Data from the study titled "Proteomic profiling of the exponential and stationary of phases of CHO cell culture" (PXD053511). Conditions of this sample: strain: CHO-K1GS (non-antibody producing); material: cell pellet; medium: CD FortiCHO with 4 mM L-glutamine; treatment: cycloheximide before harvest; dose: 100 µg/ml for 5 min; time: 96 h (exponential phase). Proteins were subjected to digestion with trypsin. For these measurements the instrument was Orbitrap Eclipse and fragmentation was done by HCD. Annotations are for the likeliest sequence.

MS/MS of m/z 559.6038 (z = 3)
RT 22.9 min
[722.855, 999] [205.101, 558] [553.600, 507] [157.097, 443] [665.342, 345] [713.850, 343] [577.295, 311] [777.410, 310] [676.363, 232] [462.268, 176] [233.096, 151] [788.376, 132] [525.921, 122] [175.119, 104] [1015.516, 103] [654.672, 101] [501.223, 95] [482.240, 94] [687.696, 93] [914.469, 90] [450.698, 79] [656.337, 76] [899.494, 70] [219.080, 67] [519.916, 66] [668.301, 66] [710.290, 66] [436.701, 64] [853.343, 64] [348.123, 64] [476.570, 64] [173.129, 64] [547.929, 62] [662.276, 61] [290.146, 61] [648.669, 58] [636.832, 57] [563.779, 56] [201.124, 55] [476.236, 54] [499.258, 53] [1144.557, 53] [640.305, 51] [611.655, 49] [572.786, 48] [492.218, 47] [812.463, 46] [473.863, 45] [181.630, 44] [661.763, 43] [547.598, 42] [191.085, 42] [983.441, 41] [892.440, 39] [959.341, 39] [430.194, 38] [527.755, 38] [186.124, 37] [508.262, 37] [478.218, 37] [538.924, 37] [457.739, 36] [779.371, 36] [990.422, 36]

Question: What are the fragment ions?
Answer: 175.119 -> y1+ +R | 462.268 -> y4+ +SLS | 577.295 -> y5+ +D | 676.363 -> y6+ +V | 777.410 -> y7+ +T | 914.469 -> y8+ +H | 457.739 -> y8++ | 1015.516 -> y9+ +T | 508.262 -> y9++ | 1144.557 -> y10+ +E | 572.786 -> y10++ | 636.832 -> y11++ +K | 665.342 -> y12++ +G | 722.855 -> y13++ +D | 482.240 -> y13+++ | 788.376 -> y14++ +M | 525.921 -> y14+++ | 233.096 -> b2+ +TM | 348.123 -> b3+ +D | 662.276 -> b6+ +GKE | 450.698 -> b8++ +TH | 501.223 -> b9++ +T | 499.258 -> y9-H2O++ | 563.779 -> y10-H2O++ | 656.337 -> y12-H2O++ | 713.850 -> y13-H2O++ | 779.371 -> y14-H2O++ | 492.218 -> b9-H2O++ | 205.101 -> a2+ | 553.600 -> precursor-H2O+++ | 173.129 -> int TV-CO | 186.124 -> int GK | 201.124 -> int TV | 430.194 -> int DGKE

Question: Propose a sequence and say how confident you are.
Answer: TMDGKETHTVDSLSR
Confidence in the match: very high